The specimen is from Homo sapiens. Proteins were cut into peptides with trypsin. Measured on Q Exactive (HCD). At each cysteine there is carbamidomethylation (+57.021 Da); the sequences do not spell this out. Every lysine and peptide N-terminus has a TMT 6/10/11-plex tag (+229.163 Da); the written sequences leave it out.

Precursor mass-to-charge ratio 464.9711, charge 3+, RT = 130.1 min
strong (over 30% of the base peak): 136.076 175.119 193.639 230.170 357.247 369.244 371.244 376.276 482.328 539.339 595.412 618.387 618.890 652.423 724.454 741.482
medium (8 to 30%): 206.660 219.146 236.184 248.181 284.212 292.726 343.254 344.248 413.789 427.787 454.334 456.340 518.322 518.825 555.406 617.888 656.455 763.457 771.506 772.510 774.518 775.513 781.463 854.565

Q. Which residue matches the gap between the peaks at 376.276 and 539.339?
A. Here the gap is 163.063, a match for tyrosine (Y) with its residue mass of 163.063.

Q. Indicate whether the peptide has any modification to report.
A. The answer is no.

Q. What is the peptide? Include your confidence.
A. RLIELYK
Confidence in the match: 99%

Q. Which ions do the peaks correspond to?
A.
m/z 136.076: imm(Y)
m/z 193.639: b1^2+
m/z 230.170: tag ion
m/z 371.244: b4^2+
m/z 376.276: y1
m/z 427.787: b5^2+
m/z 482.328: b2-NH3
m/z 539.339: y2
m/z 595.412: b3-NH3
m/z 652.423: y3
m/z 724.454: b4-NH3
m/z 741.482: b4
m/z 763.457: y4-H2O
m/z 781.463: y4
m/z 854.565: b5